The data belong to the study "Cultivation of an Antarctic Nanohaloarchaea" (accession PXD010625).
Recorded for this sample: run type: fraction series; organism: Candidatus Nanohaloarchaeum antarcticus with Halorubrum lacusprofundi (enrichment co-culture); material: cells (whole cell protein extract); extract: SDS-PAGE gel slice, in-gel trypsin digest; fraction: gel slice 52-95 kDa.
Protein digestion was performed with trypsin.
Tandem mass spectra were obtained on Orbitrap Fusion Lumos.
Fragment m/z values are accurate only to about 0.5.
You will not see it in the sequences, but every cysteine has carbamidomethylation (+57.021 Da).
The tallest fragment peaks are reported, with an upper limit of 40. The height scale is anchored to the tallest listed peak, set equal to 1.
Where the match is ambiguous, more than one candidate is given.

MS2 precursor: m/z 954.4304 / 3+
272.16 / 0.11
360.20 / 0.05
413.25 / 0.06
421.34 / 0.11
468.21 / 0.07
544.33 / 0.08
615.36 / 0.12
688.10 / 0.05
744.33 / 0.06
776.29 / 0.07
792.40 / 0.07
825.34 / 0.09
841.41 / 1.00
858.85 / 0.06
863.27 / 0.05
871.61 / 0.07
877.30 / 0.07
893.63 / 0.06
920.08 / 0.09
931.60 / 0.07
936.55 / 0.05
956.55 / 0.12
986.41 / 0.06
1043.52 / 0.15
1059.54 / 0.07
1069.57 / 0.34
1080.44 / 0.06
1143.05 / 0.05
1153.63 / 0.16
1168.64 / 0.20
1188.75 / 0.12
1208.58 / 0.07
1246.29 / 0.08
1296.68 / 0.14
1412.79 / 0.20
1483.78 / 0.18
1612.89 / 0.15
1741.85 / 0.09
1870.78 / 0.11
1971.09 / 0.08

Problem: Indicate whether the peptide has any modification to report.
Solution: No modifications to list.

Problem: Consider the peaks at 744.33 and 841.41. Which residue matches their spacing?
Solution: It works out to 97.08, which fits proline (P) (residue mass 97.05).

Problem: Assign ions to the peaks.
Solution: 413.25 [y3], 544.33 [y4], 615.36 [y5], 744.33 [y6], 841.41 [y7], 421.34 [y7(2+)], 956.55 [y8], 1069.57 [y9], 1168.64 [y10], 1412.79 [y12], 1483.78 [y13], 1612.89 [y14], 1741.85 [y15], 871.61 [y15(2+)], 1870.78 [y16], 986.41 [y17(2+)], 1188.75 [y21(2+)], 1246.29 [y22(2+)], 272.16 [b3], 1059.54 [b20(2+)], 468.21 [b5-H2O]

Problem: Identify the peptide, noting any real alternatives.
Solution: EAAVDAGYLTEEEADEVLDPEAMTHR - 0.99

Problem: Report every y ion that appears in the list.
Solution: y3, y4, y5, y6, y7, y8, y9, y10, y12, y13, y14, y15, y16, y17, y21 and y22.

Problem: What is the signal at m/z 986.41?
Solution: The signal at m/z 986.41 corresponds to y17(2+), namely the last 17 residues (TEEEADEVLDPEAMTHR), charge 2+.

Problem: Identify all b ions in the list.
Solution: b3 and b20.

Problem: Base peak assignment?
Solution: The signal at m/z 841.41 is annotated y7: the last 7 residues (PEAMTHR), charge 1+.